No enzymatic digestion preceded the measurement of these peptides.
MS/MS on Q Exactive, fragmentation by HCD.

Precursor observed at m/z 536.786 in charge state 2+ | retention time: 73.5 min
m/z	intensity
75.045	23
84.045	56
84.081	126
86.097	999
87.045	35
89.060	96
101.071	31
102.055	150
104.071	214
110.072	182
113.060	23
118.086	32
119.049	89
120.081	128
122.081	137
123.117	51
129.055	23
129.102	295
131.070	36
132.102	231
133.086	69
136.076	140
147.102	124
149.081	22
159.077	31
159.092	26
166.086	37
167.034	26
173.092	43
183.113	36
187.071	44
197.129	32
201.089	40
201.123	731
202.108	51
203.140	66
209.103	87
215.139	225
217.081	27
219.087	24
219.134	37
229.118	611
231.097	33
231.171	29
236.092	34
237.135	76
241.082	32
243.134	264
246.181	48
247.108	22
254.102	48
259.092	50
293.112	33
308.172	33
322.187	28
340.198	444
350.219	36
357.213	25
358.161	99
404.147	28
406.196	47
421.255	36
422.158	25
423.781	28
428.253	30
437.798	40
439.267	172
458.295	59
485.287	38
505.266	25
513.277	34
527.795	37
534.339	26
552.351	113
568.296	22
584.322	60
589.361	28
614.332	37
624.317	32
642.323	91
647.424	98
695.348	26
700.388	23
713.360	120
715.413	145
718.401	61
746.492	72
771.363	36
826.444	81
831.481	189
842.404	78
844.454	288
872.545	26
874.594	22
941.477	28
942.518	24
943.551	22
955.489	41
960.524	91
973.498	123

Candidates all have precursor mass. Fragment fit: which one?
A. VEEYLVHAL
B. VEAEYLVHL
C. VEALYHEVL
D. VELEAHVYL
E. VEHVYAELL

VEEYLVHAL, choice A.

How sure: very strong
What each peak is: immonium E-H2O (84.045), immonium L/I (86.097), immonium E (102.055), immonium H (110.072), y1 (132.102), immonium Y (136.076), a2 (201.123), y2 (203.140), int HA (209.103), b2 (229.118), int EE-CO (231.097), int VH (237.135), int EE-H2O (241.082), int EE (259.092), int EY (293.112), int VHA (308.172), y3-H2O (322.187), y3 (340.198), int LVH (350.219), b3 (358.161), int EEY-H2O (404.147), int EYL (406.196), y4-H2O (421.255), int EEY (422.158), y4 (439.267), int EYLV (505.266), y5 (552.351), y6 (715.413), y7-H2O (826.444), y7 (844.454), b8 (941.477), y8-H2O (955.489), y8 (973.498)